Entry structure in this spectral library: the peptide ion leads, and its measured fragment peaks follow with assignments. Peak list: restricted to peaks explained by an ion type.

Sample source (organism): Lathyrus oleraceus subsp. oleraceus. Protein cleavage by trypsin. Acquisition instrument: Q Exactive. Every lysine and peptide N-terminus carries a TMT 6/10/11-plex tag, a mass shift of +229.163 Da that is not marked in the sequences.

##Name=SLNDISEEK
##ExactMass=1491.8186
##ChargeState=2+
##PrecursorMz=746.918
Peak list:
230.17, 999 "whole tag"
289.21, 132 "a(1)"
317.20, 338 "b(1)"
343.16, 36 "LND internal"
376.28, 253 "y(1)"
402.29, 95 "a(2)"
412.28, 27 "b(2)-H2O"
430.29, 122 "b(2)"
487.31, 23 "y(2)-H2O"
505.32, 158 "y(2)"
516.33, 48 "a(3)"
544.33, 140 "b(3)"
616.35, 51 "y(3)-H2O"
634.36, 107 "y(3)"
641.35, 24 "b(4)-H2O"
642.33, 33 "b(4)-NH3"
659.36, 892 "b(4)"
721.39, 242 "y(4)"
744.45, 25 "a(5)"
772.44, 126 "b(5)"
834.48, 213 "y(5)"
841.46, 36 "b(6)-H2O"
859.48, 91 "b(6)"
949.50, 70 "y(6)"
960.52, 44 "a(7)"
970.50, 37 "b(7)-H2O"
988.52, 98 "b(7)"
1063.55, 60 "y(7)"
1117.56, 84 "b(8)"
1176.63, 84 "y(8)"
1492.83, 593 "precursor"
Assignment confidence: firm

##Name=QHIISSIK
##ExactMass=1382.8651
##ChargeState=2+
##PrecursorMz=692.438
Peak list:
110.07, 104 "imm(H)"
230.17, 999 "whole tag"
358.23, 285 "b(1)"
376.28, 347 "y(1)"
467.29, 216 "a(2)"
495.29, 593 "b(2)"
576.39, 139 "y(3)"
580.37, 196 "a(3)"
608.37, 238 "b(3)"
663.42, 157 "y(4)"
Assignment confidence: firm

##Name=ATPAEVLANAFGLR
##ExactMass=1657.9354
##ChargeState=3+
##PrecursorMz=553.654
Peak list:
120.08, 263 "imm(F)"
158.09, 105 "y(1)-NH3"
175.12, 156 "y(1)"
186.09, 84 "AN internal"
205.10, 26 "FG internal"
230.17, 228 "whole tag"
257.12, 36 "ANA internal"
271.18, 47 "y(2)-NH3"
273.21, 44 "a(1)"
276.13, 31 "AFG internal"
301.21, 118 "b(1)"
328.20, 51 "y(3)-NH3"
345.22, 65 "y(3)"
374.26, 41 "a(2)"
384.24, 25 "b(2)-H2O"
402.25, 371 "b(2)"
475.27, 48 "y(4)-NH3"
492.29, 58 "y(4)"
542.35, 71 "a(4)"
563.33, 137 "y(5)"
570.34, 334 "b(4)"
660.35, 57 "y(6)-NH3"
671.39, 203 "a(5)"
677.37, 223 "y(6)"
699.39, 999 "b(5)"
731.38, 56 "y(7)-NH3"
748.41, 260 "y(7)"
770.46, 41 "a(6)"
798.46, 290 "b(6)"
861.50, 119 "y(8)"
Assignment confidence: firm

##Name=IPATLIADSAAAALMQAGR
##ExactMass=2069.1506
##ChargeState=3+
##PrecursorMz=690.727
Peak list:
175.12, 120 "y(1)"
230.17, 939 "whole tag"
315.26, 187 "a(1)"
343.25, 289 "b(1)"
511.34, 103 "b(3)"
562.28, 181 "y(5)"
594.38, 383 "b(4)-H2O"
612.39, 607 "b(4)"
675.36, 151 "y(6)"
707.47, 93 "b(5)-H2O"
725.48, 999 "b(5)"
746.40, 187 "y(7)"
817.44, 254 "y(8)"
838.56, 134 "b(6)"
888.48, 237 "y(9)"
Assignment confidence: firm

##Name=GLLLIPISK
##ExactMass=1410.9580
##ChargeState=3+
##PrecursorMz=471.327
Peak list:
230.17, 999 "whole tag"
287.19, 86 "b(1)"
337.23, 50 "y(4) 2+"
372.28, 108 "a(2)"
376.28, 510 "y(1)"
400.28, 479 "b(2)"
463.31, 741 "y(2)"
485.37, 138 "a(3)"
513.36, 936 "b(3)"
576.39, 276 "y(3)"
598.45, 107 "a(4)"
626.44, 631 "b(4)"
673.44, 285 "y(4)"
739.53, 47 "b(5)"
Assignment confidence: firm

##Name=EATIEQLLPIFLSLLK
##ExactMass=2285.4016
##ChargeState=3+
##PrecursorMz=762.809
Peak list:
120.08, 75 "imm(F)"
183.15, 324 "LP-CO internal"
201.12, 21 "LS internal"
211.14, 315 "LP internal"
230.17, 190 "whole tag"
233.16, 59 "IF-CO internal"
240.10, 85 "EQ-H2O internal"
243.13, 25 "IE internal"
258.11, 54 "EQ internal"
261.16, 34 "IF internal"
314.21, 15 "LSL internal"
330.18, 40 "FLS-H2O internal"
348.19, 20 "FLS internal"
358.21, 166 "PIF internal"
371.19, 18 "IEQ internal"
376.28, 454 "y(1)"
402.25, 24 "a(2)"
430.25, 98 "b(2)"
471.30, 38 "LPIF internal"
489.36, 467 "y(2)"
503.30, 29 "a(3)"
513.29, 72 "b(3)-H2O"
531.30, 428 "b(3)"
558.33, 21 "PIFLS internal"
602.44, 176 "y(3)"
616.39, 57 "a(4)"
626.37, 107 "b(4)-H2O"
644.38, 474 "b(4)"
689.48, 291 "y(4)"
745.43, 48 "a(5)"
773.42, 639 "b(5)"
802.56, 141 "y(5)"
873.49, 123 "a(6)"
883.47, 23 "b(6)-H2O"
901.48, 999 "b(6)"
949.63, 122 "y(6)"
986.57, 45 "a(7)"
1014.57, 452 "b(7)"
1062.71, 16 "y(7)"
1127.65, 181 "b(8)"
1159.77, 152 "y(8)"
Assignment confidence: firm